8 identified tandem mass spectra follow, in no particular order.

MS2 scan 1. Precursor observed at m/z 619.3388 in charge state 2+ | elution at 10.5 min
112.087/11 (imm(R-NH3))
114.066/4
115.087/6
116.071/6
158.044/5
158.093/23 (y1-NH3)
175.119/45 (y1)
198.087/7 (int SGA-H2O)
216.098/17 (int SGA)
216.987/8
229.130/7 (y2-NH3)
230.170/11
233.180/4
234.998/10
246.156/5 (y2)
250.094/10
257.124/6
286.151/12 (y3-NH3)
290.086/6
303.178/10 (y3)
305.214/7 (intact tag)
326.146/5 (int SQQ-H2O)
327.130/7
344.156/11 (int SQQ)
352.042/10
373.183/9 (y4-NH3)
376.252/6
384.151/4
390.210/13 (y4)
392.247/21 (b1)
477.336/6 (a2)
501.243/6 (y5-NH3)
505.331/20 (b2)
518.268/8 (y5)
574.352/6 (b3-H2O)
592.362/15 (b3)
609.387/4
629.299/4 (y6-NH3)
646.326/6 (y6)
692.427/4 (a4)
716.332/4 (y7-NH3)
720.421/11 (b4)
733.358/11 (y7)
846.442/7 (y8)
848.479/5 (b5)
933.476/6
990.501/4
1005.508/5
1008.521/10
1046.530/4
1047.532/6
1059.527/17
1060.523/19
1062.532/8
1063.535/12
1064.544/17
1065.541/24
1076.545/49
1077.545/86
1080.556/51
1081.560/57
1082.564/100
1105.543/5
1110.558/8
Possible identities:
* [TMTpro]-SISQQSGAR | 0.99
Elemental formula: C44[13C]7H89N15[15N]2O18; Source protein: Far upstream element-binding protein 1 (FUBP1, Q96AE4)

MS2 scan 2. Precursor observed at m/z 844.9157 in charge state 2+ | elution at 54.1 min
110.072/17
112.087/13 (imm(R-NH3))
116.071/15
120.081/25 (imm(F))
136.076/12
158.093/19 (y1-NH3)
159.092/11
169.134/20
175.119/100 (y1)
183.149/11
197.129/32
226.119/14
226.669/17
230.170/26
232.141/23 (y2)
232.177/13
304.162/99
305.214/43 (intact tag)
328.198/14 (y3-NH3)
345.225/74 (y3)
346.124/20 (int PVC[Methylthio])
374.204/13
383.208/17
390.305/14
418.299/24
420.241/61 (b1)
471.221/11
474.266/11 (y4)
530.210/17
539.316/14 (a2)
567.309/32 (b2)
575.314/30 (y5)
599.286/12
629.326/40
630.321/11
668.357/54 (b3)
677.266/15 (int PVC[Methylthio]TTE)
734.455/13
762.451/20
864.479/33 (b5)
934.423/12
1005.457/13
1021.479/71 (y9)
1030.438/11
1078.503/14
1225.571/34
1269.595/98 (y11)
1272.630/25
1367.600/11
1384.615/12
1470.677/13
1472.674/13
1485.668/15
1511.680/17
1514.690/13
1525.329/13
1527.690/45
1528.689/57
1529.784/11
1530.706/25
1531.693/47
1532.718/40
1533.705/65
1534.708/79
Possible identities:
* [TMTpro]-DFTPVC[Methylthio]TTELGR | 0.99
Elemental formula: C66[13C]7H118N16[15N]2O23S2; Source protein: Peroxiredoxin-6 (PRDX6, P30041)

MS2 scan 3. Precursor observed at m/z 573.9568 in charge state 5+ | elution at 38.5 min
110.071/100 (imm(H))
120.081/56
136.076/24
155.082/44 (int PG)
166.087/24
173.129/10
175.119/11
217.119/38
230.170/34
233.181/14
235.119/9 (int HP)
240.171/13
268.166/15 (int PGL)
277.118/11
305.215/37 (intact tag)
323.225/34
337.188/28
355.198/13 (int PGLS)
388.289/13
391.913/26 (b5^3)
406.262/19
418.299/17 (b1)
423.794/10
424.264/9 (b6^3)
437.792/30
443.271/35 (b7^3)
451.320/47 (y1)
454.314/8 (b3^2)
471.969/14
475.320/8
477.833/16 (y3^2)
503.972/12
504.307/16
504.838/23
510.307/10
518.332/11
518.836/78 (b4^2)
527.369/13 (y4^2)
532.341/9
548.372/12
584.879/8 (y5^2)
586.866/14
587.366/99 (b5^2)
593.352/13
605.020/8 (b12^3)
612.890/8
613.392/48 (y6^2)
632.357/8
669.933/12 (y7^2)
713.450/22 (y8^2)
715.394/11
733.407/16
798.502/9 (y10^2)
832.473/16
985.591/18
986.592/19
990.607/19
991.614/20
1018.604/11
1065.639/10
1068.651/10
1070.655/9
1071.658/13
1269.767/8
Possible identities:
* [TMTpro]-IK[TMTpro]GEHPGLSIGDVAK[TMTpro]K[TMTpro] | 0.99
Elemental formula: C105[13C]28H225N25[15N]8O34

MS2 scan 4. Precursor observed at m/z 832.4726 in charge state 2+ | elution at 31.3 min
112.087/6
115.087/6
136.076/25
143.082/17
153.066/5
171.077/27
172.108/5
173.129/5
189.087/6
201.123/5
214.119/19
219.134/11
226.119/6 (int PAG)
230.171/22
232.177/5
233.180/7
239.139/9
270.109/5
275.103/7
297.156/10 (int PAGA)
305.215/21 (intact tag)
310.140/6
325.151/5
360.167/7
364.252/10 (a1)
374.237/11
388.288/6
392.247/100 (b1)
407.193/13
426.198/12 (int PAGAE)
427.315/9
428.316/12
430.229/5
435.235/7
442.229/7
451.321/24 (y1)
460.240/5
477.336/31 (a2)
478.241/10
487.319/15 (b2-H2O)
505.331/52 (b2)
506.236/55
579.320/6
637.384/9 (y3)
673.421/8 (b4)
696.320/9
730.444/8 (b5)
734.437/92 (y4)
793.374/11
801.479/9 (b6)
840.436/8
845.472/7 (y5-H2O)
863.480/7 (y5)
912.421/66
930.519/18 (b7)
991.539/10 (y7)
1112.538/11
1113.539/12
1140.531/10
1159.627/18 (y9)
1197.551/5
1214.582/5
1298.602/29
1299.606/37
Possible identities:
* [TMTpro]-SIPAGAEPGEK[TMTpro] | 0.99
Elemental formula: C61[13C]14H124N14[15N]4O23; Source protein: Jupiter microtubule associated homolog 2 (JPT2, Q9H910)

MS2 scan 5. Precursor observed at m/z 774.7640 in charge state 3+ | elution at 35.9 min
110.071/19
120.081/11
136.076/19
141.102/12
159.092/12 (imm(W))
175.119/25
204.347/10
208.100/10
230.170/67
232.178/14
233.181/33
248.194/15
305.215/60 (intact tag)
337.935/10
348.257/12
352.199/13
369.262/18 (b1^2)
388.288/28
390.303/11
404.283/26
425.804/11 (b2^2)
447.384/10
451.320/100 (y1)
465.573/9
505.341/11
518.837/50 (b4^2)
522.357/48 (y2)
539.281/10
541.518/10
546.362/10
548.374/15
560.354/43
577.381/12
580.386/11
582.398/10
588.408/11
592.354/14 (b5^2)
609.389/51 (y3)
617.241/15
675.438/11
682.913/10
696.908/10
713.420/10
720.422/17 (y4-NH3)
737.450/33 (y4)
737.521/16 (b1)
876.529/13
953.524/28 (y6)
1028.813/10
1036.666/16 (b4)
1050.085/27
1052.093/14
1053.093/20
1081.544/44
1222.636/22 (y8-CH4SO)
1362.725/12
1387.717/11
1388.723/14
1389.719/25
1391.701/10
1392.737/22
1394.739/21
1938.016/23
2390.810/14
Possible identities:
* [TMTpro]-K[TMTpro]LGEM[Oxidation]WSEQSAK[TMTpro] | 0.99
Elemental formula: C84[13C]21H171N19[15N]6O30S; Source protein: High mobility group protein B2 (HMGB2, P26583)

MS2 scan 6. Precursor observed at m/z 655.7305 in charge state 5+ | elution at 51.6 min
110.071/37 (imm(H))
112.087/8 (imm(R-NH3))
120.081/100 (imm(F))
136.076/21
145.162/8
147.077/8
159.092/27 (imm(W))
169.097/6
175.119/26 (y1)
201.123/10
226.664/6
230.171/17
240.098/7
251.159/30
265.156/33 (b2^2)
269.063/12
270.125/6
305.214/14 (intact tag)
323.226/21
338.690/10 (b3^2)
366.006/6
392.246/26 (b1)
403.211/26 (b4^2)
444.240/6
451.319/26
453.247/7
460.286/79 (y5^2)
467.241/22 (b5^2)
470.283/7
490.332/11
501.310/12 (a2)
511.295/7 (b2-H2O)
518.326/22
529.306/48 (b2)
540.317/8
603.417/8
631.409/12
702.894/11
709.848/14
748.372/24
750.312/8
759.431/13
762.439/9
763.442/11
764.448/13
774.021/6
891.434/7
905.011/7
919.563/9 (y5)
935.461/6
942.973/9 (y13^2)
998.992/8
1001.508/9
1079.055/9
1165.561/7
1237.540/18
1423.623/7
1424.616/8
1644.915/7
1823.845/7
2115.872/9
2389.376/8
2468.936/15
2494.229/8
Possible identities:
* [TMTpro]-SHFEQWGTLTDC[Methylthio]VVMRDPNTK[TMTpro]R | 0.90
Elemental formula: C129[13C]14H226N36[15N]4O41S3

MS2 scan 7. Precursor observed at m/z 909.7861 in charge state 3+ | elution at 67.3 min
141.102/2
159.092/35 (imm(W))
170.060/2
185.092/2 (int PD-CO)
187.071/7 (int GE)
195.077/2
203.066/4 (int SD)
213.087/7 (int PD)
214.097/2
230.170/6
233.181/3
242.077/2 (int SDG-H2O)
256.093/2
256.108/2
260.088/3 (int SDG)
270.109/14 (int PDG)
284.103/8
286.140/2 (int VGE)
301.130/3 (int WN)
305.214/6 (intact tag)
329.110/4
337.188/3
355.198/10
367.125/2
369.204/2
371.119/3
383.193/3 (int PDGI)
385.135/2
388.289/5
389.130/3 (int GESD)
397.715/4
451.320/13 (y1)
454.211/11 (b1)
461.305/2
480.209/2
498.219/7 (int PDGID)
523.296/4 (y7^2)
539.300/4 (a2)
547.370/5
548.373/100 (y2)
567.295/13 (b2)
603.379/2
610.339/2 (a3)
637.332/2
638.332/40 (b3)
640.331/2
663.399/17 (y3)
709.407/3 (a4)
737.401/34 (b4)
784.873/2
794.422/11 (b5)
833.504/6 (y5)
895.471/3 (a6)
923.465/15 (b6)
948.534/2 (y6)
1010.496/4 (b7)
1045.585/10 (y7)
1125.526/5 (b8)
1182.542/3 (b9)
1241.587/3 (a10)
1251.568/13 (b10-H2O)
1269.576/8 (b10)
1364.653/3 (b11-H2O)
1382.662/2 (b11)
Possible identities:
* [TMTpro]-C[Methylthio]IAVGESDGSIWNPDGIDPK[TMTpro] | 0.99
Elemental formula: C106[13C]14H189N25[15N]4O38S2

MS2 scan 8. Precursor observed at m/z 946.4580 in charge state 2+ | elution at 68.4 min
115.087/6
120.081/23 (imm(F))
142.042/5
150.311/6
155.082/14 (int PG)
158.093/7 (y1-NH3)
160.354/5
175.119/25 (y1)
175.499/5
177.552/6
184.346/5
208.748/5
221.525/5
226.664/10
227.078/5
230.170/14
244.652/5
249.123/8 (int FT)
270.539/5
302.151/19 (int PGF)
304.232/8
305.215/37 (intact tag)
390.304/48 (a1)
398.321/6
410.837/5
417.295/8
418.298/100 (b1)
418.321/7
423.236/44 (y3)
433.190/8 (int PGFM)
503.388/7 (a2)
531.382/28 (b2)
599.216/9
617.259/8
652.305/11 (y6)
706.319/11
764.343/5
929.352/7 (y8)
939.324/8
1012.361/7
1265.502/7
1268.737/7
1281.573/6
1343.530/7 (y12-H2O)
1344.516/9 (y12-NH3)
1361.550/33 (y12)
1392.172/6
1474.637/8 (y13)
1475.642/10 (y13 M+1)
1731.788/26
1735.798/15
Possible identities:
* [TMTpro]-IIPGFMC[Methylthio]QGGDFTR | 0.90
Elemental formula: C77[13C]7H131N19[15N]2O22S3

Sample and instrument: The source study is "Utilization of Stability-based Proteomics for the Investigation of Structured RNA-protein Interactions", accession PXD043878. The sample derives from Homo sapiens. The protease used was trypsin. Setup: Orbitrap Exploris 480, HCD.